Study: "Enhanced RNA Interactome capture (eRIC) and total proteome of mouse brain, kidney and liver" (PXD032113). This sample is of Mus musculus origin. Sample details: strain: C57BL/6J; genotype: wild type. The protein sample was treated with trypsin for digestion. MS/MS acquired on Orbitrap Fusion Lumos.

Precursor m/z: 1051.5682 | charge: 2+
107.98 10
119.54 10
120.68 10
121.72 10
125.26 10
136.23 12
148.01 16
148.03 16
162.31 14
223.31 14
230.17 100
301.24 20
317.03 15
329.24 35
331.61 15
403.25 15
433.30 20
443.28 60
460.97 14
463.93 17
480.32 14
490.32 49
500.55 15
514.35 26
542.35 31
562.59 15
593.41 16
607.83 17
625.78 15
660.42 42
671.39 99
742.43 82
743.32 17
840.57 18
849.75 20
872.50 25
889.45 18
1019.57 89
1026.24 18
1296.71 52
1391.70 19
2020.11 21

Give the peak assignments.
230.17,tag ion
301.24,a1
329.24,b1
433.30,y2
443.28,b2
490.32,y3
514.35,a3
542.35,b3
660.42,y5
671.39,b4
742.43,b5
872.50,y7-CH4SO
1019.57,prec-CH4SO++
1296.71,y11-CH4SO

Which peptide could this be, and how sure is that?
[+229.1629]-VNVEAPNVNM[+15.9949]EGLGGK[+229.1629] (confidence 99%)

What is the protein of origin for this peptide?
AHNAK nucleoprotein (Ahnak, E9Q616), residues 665 to 680.

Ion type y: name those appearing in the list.
y2, y3 and y5.

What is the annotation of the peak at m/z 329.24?
At m/z 329.24 the ion is b1, which denotes the first residue (V), charge 1+.